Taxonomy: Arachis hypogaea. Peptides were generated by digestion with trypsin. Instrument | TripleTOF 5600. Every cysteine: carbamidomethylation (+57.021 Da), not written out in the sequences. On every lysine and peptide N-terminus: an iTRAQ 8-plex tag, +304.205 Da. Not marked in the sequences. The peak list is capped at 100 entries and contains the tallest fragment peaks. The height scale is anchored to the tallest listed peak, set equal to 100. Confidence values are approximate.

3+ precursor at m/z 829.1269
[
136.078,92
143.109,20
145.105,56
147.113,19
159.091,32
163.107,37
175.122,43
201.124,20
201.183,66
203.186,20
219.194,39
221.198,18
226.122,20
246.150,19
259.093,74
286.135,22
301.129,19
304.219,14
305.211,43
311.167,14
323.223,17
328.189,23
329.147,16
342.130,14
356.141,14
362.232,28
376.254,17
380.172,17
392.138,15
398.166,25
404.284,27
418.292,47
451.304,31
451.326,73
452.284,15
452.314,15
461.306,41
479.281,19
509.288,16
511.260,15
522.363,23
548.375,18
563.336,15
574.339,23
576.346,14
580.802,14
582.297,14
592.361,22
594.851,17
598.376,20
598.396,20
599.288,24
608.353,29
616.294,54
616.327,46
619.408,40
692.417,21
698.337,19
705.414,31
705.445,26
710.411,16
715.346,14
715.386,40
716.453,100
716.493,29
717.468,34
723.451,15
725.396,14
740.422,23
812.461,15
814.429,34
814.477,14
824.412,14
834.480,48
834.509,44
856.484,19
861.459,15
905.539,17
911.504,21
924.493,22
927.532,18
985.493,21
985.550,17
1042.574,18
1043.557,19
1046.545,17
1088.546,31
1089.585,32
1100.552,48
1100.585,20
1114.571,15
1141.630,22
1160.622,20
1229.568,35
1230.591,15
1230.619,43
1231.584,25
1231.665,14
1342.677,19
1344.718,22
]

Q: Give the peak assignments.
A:
m/z 616.294: y5
m/z 834.480: b5
m/z 175.122: y1
m/z 715.386: y6
m/z 814.429: y7
m/z 705.445: b4
m/z 599.288: y5-NH3
m/z 574.339: b3-H2O
m/z 1141.630: y10
m/z 1344.718: b11
m/z 592.361: b3
m/z 1160.622: b9
m/z 698.337: y6-NH3
m/z 479.281: b2
m/z 1042.574: y9
m/z 927.532: y8
m/z 1231.665: b10

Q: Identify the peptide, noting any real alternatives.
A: SSLIEPDGGALVDLVVPESQR, 0.99